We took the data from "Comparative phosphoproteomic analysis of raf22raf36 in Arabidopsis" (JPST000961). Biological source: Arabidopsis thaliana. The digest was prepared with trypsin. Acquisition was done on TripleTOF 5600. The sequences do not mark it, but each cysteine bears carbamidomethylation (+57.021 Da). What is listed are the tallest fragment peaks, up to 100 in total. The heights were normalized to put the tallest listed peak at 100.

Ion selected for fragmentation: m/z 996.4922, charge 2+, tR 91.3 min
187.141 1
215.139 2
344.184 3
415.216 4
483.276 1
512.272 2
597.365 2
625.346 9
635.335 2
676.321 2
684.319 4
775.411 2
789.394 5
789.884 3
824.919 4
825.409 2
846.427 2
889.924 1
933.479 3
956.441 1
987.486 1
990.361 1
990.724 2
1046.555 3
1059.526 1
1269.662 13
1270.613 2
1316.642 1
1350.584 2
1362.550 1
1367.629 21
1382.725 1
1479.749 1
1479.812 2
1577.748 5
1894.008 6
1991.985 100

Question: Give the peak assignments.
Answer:
1991.985 → precursor
1367.629 → y13
1269.662 → y13-98
625.346 → b6
789.394 → y15^2
1577.748 → y15
415.216 → b4
824.919 → y16^2
684.319 → y13^2
933.479 → y9
344.184 → b3
1046.555 → y10
775.411 → y7
512.272 → b5
846.427 → y8
1479.812 → y15-98
215.139 → b2
635.335 → y13-98^2
597.365 → a6
1350.584 → y13-17
1059.526 → b10
187.141 → a2
987.486 → precursor-18^2
1316.642 → b13
1382.725 → y14-98

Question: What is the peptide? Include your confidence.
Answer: TLEAPLPGS(+79.97)LSAVNNATTR
Certainty: very high, 99%

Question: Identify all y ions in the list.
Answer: y7, y8, y9, y10, y13, y15 and y16.

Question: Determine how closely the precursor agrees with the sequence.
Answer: We calculate m/z 996.4935, so the error is -1.3 ppm.